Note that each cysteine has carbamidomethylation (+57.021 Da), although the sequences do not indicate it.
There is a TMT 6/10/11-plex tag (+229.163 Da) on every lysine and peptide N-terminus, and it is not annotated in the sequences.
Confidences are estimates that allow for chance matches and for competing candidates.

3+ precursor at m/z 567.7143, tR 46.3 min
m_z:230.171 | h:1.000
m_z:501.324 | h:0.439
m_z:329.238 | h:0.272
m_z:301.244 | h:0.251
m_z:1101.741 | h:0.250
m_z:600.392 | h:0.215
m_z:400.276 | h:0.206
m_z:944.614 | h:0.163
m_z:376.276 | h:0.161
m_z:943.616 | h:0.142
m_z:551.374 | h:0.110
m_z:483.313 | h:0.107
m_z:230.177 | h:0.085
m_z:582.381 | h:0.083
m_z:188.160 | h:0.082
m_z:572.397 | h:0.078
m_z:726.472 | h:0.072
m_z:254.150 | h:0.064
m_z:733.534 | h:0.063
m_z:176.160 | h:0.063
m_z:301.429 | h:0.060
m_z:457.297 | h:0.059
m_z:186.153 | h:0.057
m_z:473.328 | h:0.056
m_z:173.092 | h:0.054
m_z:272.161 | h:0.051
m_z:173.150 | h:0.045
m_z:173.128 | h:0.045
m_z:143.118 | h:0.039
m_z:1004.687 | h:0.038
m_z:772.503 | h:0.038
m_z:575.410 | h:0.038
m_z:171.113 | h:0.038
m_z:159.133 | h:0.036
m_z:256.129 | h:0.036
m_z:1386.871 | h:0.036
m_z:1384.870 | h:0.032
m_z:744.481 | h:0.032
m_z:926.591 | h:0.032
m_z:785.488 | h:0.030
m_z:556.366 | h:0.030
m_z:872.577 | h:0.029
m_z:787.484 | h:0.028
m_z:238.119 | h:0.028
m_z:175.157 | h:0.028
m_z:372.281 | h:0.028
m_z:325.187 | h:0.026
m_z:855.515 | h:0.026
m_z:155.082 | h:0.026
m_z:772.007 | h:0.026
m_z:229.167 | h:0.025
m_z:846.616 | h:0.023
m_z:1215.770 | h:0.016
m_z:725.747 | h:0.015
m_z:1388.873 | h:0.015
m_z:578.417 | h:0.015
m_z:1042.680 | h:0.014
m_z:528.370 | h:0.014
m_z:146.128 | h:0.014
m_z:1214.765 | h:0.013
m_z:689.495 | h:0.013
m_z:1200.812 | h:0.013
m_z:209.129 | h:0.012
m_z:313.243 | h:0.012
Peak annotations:
376.276	y1 +K
733.534	y2 +K
846.616	y3 +L
1004.687	y5 +GT
1101.741	y6 +P
551.374	y6(2+)
1200.812	y7 +V
329.238	b1 +V
400.276	b2 +A
501.324	b3 +T
600.392	b4 +V
855.515	b7 +PGT
483.313	b3-H2O
582.381	b4-H2O
301.244	a1
372.281	a2
473.328	a3
572.397	a4
155.082	int(PG)
173.092	int(AT)
238.119	int(PGT-H2O)
254.150	int(VPG)
256.129	int(PGT)
272.161	int(ATV)
726.472	int(PGTLK)
230.171	tag ion
Hits:
1) VATVPGTLKK	high
Mods: only the fixed ones; Formula: C70[13C]12H144N15[15N]3O19; Calculated mass: 1700.1169 Da; Explained intensity: 71%; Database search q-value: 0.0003; From protein: Large ribosomal subunit protein uL30 (Rpl7, P14148); Organism: Mus musculus; Order not shown by the fragments: G6-T7

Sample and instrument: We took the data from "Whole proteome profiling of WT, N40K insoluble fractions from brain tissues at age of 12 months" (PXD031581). Source organism: Mus musculus. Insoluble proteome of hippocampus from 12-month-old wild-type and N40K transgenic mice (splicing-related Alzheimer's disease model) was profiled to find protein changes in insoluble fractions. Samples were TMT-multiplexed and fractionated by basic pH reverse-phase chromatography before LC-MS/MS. Sample conditions: run type: fraction series; material: hippocampus; time: 12 months of age; extract: RIPA-insoluble fraction (8 M urea, 2% SDS); tmt mix: wild type and N40K transgenic; fraction: 34. The digest was prepared with trypsin. Mass spectrometer: Q Exactive HF. Fragmentation method: HCD.